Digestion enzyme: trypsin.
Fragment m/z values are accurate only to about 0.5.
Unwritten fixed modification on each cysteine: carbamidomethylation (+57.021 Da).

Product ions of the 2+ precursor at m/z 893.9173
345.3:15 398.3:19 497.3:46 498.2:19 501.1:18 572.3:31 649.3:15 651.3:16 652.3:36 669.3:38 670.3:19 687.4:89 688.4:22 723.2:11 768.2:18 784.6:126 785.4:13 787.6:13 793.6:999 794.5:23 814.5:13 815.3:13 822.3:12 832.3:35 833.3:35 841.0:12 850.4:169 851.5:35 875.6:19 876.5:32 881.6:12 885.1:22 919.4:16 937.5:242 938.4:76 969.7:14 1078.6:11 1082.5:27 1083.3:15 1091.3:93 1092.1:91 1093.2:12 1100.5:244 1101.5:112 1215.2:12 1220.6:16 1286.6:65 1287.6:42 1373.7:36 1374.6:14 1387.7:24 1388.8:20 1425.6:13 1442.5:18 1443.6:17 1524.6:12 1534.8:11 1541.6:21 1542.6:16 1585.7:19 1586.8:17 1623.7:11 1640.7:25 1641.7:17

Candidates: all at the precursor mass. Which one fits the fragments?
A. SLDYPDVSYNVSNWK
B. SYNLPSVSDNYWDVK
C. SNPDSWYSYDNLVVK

SNPDSWYSYDNLVVK, candidate C. Matches among the b and y ions: 4 for A, 3 for B and 15 for C.

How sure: 99%
Assigned peaks: 345.3 y3, 572.3 y5, 669.3 b6-H2O, 687.4 y6, 688.4 y6 M+1, 784.6 y13-H2O 2+, 793.6 y13 2+, 832.3 b7-H2O, 850.4 y7 or b7, 937.5 y8, 938.4 y8 M+1, 1100.5 y9, 1101.5 y9 M+1, 1286.6 y10, 1287.6 y10 M+1, 1373.7 y11, 1374.6 y11 M+1, 1541.6 b13, 1542.6 b13 M+1, 1640.7 b14, 1641.7 b14 M+1